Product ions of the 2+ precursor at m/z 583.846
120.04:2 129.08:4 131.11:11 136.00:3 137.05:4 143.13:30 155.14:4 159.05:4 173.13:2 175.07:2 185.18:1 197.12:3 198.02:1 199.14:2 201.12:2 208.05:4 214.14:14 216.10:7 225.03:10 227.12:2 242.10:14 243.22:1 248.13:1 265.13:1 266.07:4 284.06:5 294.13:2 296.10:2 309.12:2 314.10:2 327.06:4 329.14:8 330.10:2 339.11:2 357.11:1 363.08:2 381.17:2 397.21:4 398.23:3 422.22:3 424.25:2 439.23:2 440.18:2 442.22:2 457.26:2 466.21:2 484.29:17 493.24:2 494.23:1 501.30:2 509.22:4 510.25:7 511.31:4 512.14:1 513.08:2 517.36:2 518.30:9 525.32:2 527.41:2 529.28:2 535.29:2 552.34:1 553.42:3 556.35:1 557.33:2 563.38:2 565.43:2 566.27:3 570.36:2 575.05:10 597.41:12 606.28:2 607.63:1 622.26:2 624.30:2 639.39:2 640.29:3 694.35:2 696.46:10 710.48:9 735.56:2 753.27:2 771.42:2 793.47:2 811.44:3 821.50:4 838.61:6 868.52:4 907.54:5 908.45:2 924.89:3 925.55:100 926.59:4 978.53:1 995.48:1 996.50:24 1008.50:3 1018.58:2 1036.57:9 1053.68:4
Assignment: LQSQLLSLEK(+8) (about even, 60%); else LQSQLLSIEK(+8) (less likely, 35%)
Assignments, taking the likeliest candidate: 925.55 is y8, 484.29 is y4, 214.14 is a2, 242.10 is b2, 597.41 is y5, 225.03 is b2-NH3, 575.05 is precursor-H2O++, 710.48 is y6, 518.30 is y9-H2O++, 1036.57 is y9-NH3, 329.14 is b3, 838.61 is y7, 284.06 is y2, 907.54 is y8-H2O, 137.05 is y1-H2O, 155.14 is y1, 266.07 is y2-H2O, 821.50 is y7-NH3, 926.59 is y8 M+1, 397.21 is y3, 1053.68 is y9, 440.18 is b4-NH3, 527.41 is y9++, 570.36 is b5

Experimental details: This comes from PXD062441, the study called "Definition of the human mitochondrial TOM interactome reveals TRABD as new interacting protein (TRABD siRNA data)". Species of origin: Homo sapiens. Recorded for this sample: strain: HEK293 Flp-In T-REx; material: whole cell lysate; medium: SILAC DMEM high glucose with 10% dialyzed FBS; time: 72 h after siRNA transfection; silac mix: TRABD siRNA versus non-targeting siRNA. enzyme=trypsin. For these measurements the instrument was Orbitrap Ascend and fragmentation was done by HCD. Expect fragment mass errors of up to 0.5 m/z.